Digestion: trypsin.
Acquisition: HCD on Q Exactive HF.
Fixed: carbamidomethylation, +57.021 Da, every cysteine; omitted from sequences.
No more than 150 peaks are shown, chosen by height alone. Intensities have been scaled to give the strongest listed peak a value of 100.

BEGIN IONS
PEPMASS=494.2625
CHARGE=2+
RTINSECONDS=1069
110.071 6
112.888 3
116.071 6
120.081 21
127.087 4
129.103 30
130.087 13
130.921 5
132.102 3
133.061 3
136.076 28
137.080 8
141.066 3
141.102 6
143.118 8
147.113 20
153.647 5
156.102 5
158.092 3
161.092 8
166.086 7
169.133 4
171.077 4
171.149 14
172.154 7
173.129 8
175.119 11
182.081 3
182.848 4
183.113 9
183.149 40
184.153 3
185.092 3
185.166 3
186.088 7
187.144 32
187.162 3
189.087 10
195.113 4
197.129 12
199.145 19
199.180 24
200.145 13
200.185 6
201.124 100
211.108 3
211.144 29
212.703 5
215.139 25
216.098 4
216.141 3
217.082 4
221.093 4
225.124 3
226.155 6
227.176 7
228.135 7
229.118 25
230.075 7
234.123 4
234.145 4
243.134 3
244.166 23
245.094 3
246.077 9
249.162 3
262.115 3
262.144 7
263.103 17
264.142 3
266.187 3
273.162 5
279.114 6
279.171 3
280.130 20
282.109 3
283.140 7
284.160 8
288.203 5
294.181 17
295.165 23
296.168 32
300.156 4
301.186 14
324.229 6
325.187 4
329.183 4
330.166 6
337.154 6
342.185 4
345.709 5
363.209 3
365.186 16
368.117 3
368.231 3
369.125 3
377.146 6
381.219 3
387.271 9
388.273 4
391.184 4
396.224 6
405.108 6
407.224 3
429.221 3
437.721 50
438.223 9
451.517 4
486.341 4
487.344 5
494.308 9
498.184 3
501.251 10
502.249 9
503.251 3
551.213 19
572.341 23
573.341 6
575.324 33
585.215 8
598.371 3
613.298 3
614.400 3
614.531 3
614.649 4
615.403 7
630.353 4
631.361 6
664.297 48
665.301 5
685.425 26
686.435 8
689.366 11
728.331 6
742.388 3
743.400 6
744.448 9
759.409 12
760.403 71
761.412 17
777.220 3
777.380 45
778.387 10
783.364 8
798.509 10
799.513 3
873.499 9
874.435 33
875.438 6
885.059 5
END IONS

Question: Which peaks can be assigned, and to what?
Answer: 147.11 is y1+ +K, 391.18 is y3+ +ED, 551.21 is y4+ +C, 664.30 is y5+ +L, 777.38 is y6+ +L, 874.44 is y7+ +P, 437.72 is y7++, 211.14 is b2+ +LP, 324.23 is b3+ +L, 129.10 is y1-H2O+, 130.09 is y1-NH3+, 183.15 is a2+, 405.11 is int CED, 613.30 is int PLLCE, 728.33 is int PLLCED, 184.15 is a2+ isotope, 438.22 is y7++ isotope, 665.30 is y5+ isotope, 778.39 is y6+ isotope, 875.44 is y7+ isotope

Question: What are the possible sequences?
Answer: LPLLCEDK - very high